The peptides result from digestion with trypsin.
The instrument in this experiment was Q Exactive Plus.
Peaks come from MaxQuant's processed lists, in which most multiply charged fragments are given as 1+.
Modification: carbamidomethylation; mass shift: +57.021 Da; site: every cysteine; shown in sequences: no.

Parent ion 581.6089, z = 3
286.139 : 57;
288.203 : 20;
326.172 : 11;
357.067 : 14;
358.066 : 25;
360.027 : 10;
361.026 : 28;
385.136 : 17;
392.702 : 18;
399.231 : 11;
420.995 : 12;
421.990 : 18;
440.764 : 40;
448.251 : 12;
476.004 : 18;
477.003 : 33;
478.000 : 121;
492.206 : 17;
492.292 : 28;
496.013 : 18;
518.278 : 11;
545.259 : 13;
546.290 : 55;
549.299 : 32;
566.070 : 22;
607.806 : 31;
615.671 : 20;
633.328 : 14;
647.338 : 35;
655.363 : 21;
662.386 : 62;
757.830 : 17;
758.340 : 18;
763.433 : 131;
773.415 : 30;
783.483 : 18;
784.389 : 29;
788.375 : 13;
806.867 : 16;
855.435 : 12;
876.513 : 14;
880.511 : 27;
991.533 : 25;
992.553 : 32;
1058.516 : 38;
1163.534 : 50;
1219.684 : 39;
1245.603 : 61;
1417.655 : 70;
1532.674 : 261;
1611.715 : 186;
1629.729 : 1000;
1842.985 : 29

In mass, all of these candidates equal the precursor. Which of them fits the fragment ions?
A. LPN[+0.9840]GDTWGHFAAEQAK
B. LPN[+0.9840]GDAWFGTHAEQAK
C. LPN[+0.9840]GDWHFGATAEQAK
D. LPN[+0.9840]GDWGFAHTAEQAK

LPN[+0.9840]GDWGFAHTAEQAK, labeled D. Matched fragment ions of the b and y series: 6 for A, 8 for B, 7 for C and 10 for D.

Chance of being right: 98%
Annotated peaks: 546.290 = y(5) | 647.338 = y(6) +T | 784.389 = y(7) +H | 392.702 = y(7)++ | 855.435 = y(8) +A | 1245.603 = y(11) +WGF | 1417.655 = y(13) +GD | 1532.674 = y(14) +N[+0.9840] | 1629.729 = y(15) +P | 326.172 = b(3) +LPN[+0.9840] | 1611.715 = y(15)-H2O | 385.136 = int. PN[+0.9840]GD